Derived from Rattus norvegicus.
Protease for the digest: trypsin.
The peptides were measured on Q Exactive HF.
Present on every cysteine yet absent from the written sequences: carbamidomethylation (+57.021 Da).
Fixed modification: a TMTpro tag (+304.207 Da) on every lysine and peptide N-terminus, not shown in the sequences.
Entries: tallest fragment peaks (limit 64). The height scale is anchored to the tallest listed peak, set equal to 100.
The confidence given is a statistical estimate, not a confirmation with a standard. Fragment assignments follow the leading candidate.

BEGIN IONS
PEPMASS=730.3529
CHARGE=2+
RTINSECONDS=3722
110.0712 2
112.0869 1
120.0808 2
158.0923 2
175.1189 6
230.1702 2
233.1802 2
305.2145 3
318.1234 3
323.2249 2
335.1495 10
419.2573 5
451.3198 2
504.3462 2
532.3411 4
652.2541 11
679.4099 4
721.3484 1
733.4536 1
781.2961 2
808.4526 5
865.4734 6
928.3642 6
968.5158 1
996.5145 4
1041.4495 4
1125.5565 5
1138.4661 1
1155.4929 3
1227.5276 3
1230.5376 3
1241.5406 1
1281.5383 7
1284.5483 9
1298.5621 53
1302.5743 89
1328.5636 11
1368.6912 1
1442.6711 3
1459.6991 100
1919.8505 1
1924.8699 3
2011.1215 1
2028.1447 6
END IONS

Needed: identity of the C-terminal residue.
Arginine (R).

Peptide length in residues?
9 amino acid residues.

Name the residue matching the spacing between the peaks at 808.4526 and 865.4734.
The gap amounts to 57.0208; the matching residue is glycine (G) at residue mass 57.0215.

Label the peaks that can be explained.
y1 at 175.1189; y2 at 335.1495; y5 at 652.2541; y6 at 781.2961; y7 at 928.3642; y8 at 1041.4495; b1 at 419.2573; b2 at 532.3411; b3 at 679.4099; b4 at 808.4526; b5 at 865.4734; b6 at 996.5145; b7 at 1125.5565; y1-NH3 at 158.0923; y2-NH3 at 318.1234; a2 at 504.3462; a6 at 968.5158; precursor-H2O^2+ at 721.3484; precursor at 1459.6991; immonium R-NH3 at 112.0869; immonium F at 120.0808; whole tag at 305.2145

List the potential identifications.
1. NIFEGMECR - almost certain, 99%